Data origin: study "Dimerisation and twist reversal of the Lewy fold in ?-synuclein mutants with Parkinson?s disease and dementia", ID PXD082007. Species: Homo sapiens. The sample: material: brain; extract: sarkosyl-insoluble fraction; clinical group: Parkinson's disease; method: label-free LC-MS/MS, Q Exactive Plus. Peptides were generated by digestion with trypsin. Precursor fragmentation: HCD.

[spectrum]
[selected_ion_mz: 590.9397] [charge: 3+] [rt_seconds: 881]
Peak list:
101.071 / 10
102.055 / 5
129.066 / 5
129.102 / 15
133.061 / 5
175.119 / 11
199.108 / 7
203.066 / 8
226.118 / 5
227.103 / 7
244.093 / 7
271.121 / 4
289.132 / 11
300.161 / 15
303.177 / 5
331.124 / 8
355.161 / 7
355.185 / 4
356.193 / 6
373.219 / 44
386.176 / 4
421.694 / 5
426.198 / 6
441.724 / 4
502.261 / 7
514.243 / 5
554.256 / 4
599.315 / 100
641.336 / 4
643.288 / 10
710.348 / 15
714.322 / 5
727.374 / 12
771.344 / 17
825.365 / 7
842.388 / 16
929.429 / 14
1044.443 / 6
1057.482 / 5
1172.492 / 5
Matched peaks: 101.071 (imm Q) | 102.055 (imm E) | 129.066 (AG internal) | 175.119 (y1) | 199.108 (PT internal) | 203.066 (SD internal) | 226.118 (PQ internal) | 227.103 (PE internal) | 244.093 (DQ internal) | 271.121 (b2-H2O) | 289.132 (b2) | 300.161 (y5^2+) | 331.124 (SDQ internal) | 355.161 (PQE internal) | 355.185 (y6-H2O^2+) | 356.193 (y3-NH3) | 373.219 (y3) | 386.176 (b7^2+) | 421.694 (b8^2+) | 426.198 (PQEA internal) | 502.261 (y4) | 514.243 (b4) | 554.256 (PQEAGA internal) | 599.315 (y5) | 643.288 (b5) | 710.348 (y6-NH3) | 714.322 (b6) | 727.374 (y6) | 771.344 (b7) | 842.388 (b8) | 1044.443 (b10) | 1057.482 (y10) | 1172.492 (b11)
Match: KC(cam)PQEAGASDQPEPTR
Match confidence: confident, 99%
Also possible: n/a
PTMs: carbamidomethylation on C2
Elemental formula: C71H115N23O28S
Calculated mass: 1769.8003 Da
Mass error: -1.7 ppm
Cleavages seen: 11 of 15
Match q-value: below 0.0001
Organism: Homo sapiens
Measured neutral mass: 1769.797 Da
Order not fixed by the main ion series: K1-C2, P3-Q4, S9-D10, P14-T15